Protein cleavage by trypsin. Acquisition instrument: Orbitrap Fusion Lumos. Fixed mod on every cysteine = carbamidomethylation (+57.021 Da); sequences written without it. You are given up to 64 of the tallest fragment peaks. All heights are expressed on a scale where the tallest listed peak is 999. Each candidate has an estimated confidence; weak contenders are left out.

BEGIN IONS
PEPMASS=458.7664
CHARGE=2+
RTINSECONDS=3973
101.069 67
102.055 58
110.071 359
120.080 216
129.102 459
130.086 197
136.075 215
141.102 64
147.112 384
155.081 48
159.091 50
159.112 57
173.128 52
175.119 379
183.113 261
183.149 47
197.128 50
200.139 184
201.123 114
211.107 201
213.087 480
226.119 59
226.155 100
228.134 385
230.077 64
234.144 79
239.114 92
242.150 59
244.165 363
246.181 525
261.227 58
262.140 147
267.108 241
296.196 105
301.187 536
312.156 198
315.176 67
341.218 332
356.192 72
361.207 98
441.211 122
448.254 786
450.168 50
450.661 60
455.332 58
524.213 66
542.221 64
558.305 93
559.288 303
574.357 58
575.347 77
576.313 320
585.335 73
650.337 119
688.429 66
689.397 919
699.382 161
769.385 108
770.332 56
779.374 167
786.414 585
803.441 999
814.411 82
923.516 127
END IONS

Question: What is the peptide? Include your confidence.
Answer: LNLQFGPK
Confidence in the match: secure, 99%

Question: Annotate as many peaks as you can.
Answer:
803.441 → y7+
689.397 → y6+
448.254 → y4+
786.414 → y7-NH3+
301.187 → y3+
129.102 → y1-H2O+
228.134 → b2+
147.112 → y1+
244.165 → y2+
341.218 → b3+
576.313 → y5+
559.288 → y5-NH3+
120.080 → Imm-F
211.107 → b2-NH3+
130.086 → y1-NH3+
200.139 → a2+
226.155 → y2-H2O+
356.192 → int. NLQ
101.069 → Imm-Q
242.150 → int. LQ
155.081 → int. GP

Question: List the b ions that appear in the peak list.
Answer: b2 and b3.

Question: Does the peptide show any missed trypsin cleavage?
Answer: No missed sites.

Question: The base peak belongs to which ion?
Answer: Identity of m/z 803.441: y7+ - the last 7 residues (NLQFGPK), charge 1+.